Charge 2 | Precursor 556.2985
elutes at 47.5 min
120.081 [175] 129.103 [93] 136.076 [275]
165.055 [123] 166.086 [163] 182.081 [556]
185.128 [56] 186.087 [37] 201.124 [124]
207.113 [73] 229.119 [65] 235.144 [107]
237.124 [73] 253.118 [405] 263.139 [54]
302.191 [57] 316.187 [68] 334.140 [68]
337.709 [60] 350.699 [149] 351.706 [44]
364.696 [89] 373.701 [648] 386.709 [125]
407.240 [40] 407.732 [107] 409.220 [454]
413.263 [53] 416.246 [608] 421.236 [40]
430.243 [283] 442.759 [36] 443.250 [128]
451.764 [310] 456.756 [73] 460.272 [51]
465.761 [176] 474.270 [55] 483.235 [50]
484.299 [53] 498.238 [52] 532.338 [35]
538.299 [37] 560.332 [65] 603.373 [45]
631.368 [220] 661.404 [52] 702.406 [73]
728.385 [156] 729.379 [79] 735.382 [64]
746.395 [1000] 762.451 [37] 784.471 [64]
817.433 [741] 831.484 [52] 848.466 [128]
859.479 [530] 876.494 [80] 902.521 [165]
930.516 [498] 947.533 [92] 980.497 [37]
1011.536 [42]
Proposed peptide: RKQFADIAY
Conf.: 99%
PTMs: none
Formula: C51H78N14O14
Monoisotopic mass: 1110.5822 Da
Mass error: +0.2 ppm
Share of listed intensity explained: 56%
Bond coverage: 6 of 8
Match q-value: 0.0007
Protein: Phenylalanine-4-hydroxylase (PAH, P00439)
Location: 158-166
Measured neutral mass: 1110.582 Da
Residues whose order the peaks leave open: R1-Q3
Annotation:
120.081 [175](immonium F) 129.103 [93](unassigned) 136.076 [275](immonium Y)
165.055 [123](unassigned) 166.086 [163](unassigned) 182.081 [556](y1)
185.128 [56](int. IA) 186.087 [37](unassigned) 201.124 [124](int. DI-CO)
207.113 [73](unassigned) 229.119 [65](int. DI) 235.144 [107](unassigned)
237.124 [73](unassigned) 253.118 [405](y2) 263.139 [54](unassigned)
302.191 [57](unassigned) 316.187 [68](b5²⁺) 334.140 [68](int. FAD)
337.709 [60](unassigned) 350.699 [149](unassigned) 351.706 [44](unassigned)
364.696 [89](b6-H2O²⁺) 373.701 [648](b6²⁺) 386.709 [125](unassigned)
407.240 [40](unassigned) 407.732 [107](unassigned) 409.220 [454](unassigned)
413.263 [53](b3) 416.246 [608](unassigned) 421.236 [40](b7-H2O²⁺)
430.243 [283](b7²⁺) 442.759 [36](unassigned) 443.250 [128](unassigned)
451.764 [310](unassigned) 456.756 [73](b8-H2O²⁺) 460.272 [51](unassigned)
465.761 [176](b8²⁺) 474.270 [55](unassigned) 483.235 [50](unassigned)
484.299 [53](unassigned) 498.238 [52](unassigned) 532.338 [35](a4)
538.299 [37](unassigned) 560.332 [65](b4) 603.373 [45](a5)
631.368 [220](b5) 661.404 [52](unassigned) 702.406 [73](unassigned)
728.385 [156](b6-H2O) 729.379 [79](unassigned) 735.382 [64](unassigned)
746.395 [1000](b6) 762.451 [37](unassigned) 784.471 [64](unassigned)
817.433 [741](unassigned) 831.484 [52](a7) 848.466 [128](unassigned)
859.479 [530](b7) 876.494 [80](unassigned) 902.521 [165](a8)
930.516 [498](b8) 947.533 [92](unassigned) 980.497 [37](unassigned)
1011.536 [42](unassigned)
Likely co-fragmented peptide: KKYQLTNAF/2 at m/z 556.81, with y1 166.086, y2 237.124, b5 661.404, b6 762.451, b7 876.494, b8 947.533

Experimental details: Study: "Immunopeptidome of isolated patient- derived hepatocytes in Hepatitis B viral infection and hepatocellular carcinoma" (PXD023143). This sample is of Homo sapiens origin. The sample: extract: HLA-I bound peptides (immunoprecipitation). Prep note: protease digestion skipped. Setup: Orbitrap Fusion Lumos, HCD.